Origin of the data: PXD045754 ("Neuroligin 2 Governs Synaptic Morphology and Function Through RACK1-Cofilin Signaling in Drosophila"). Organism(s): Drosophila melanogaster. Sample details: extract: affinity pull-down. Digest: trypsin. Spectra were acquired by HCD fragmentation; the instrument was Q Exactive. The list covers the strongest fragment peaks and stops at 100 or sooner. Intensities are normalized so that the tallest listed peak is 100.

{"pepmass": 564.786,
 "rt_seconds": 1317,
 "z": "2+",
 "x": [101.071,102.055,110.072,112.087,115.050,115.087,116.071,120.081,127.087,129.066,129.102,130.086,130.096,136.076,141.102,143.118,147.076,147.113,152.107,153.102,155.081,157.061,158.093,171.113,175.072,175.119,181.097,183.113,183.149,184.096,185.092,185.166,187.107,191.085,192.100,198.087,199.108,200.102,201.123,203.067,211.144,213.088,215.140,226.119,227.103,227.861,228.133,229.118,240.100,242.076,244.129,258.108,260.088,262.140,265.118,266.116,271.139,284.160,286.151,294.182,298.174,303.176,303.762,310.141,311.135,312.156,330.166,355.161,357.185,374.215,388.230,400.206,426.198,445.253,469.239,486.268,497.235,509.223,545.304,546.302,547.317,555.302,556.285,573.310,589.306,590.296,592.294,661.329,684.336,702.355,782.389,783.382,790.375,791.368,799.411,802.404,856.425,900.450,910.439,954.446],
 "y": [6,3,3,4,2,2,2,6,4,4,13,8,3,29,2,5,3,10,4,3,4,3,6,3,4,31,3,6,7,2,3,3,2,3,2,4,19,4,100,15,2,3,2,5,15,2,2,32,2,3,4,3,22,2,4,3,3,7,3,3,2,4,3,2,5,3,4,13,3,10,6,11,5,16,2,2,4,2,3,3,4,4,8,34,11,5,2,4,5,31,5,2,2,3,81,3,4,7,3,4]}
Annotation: 101.071 is imm Q; 102.055 is imm E; 112.087 is imm R-NH3; 158.093 is y1-NH3; 171.113 is internal TP-CO; 175.119 is y1; 181.097 is internal TP-H2O; 199.108 is internal TP; 200.102 is internal QA; 201.123 is a2; 215.140 is internal LT; 227.103 is internal PE; 229.118 is b2; 240.100 is internal EQ-H2O; 258.108 is internal EQ; 271.139 is internal QAA; 286.151 is y2-NH3; 303.176 is y2; 312.156 is b3-H2O; 330.166 is b3; 355.161 is internal PEQ; 357.185 is y3-NH3; 374.215 is y3; 400.206 is y7 2+; 426.198 is internal PEQA; 445.253 is y4; 497.235 is internal PEQAA; 556.285 is y5-NH3; 573.310 is y5; 684.336 is y6-H2O; 702.355 is y6; 782.389 is y7-NH3; 799.411 is y7; 900.450 is y8; 954.446 is b9
Peptide call: DLTPEQAAQR
Conf.: confident
Next best: none in contention
Modified residues: none
Elemental formula: C46H77N15O18
Calculated monoisotopic mass: 1127.5571 Da
Cleavages seen: 8 of 9
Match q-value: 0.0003
Measured neutral mass: 1127.557 Da
Order taken from the database: D1-L2